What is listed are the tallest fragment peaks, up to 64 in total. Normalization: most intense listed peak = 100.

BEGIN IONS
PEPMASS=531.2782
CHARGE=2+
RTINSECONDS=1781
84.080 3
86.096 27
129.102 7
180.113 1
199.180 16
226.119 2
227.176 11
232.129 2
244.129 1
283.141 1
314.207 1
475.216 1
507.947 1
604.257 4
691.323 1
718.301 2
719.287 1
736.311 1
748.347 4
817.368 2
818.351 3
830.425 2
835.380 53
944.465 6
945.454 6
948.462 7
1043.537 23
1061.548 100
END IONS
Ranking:
* ILSGDKSENV 99%
Molecular formula: C44H76N12O18
Calculated monoisotopic mass: 1060.5401 Da
Explained intensity: 83%
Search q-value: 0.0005
Taxon: Homo sapiens
Order not fixed by the main ion series: D5-E8
Fragment annotation:
- 232.129: y2
- 691.323: y6
- 748.347: y7
- 835.380: y8
- 948.462: y9
- 227.176: b2
- 314.207: b3
- 830.425: b8
- 944.465: b9
- 817.368: y8-H2O
- 818.351: y8-NH3
- 199.180: a2
- 1061.548: prec
- 244.129: internal DK
- 84.080: imm(K-NH3)
- 86.096: imm(L/I)

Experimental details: The sample is from Homo sapiens. Sample conditions: run type: fraction series; strain: SK-N-MC expressing HLA-A*02:01; material: cells; health: Ewing sarcoma; treatment: untreated; extract: HLA class I peptides (bb7.2 immunoprecipitation); fraction: 10. The analysis was done without digesting the sample with a protease. Analysis was carried out on Orbitrap Fusion.